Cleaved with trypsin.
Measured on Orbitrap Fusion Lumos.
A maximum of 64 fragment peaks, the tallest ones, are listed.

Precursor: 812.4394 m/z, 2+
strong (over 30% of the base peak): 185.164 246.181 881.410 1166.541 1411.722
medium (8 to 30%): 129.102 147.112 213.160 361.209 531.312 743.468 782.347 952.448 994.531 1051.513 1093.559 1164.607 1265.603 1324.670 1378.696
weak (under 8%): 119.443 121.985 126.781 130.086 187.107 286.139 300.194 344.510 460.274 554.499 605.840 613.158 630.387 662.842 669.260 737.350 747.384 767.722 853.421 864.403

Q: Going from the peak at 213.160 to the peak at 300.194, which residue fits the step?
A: A residue mass of 87.032, that of serine (S), matches the observed gap of 87.034.

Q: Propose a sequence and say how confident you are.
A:
* IVSGGTDNHLVAVDVK: 99%

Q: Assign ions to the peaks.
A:
m/z 1411.722: y14
m/z 881.410: b9
m/z 185.164: a2
m/z 246.181: y2
m/z 147.112: y1
m/z 361.209: y3
m/z 531.312: y5
m/z 1164.607: b12
m/z 1093.559: b11
m/z 1378.696: b14
m/z 213.160: b2
m/z 743.468: y7
m/z 1324.670: y13
m/z 129.102: y1-H2O
m/z 662.842: y13++
m/z 630.387: y6
m/z 853.421: a9
m/z 747.384: y15-NH3++
m/z 286.139: internal AVD
m/z 300.194: b3
m/z 187.107: internal VS
m/z 460.274: y4
m/z 130.086: y1-NH3

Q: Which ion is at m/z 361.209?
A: m/z 361.209 is due to y3, that is, the last 3 residues (DVK), charge 1+.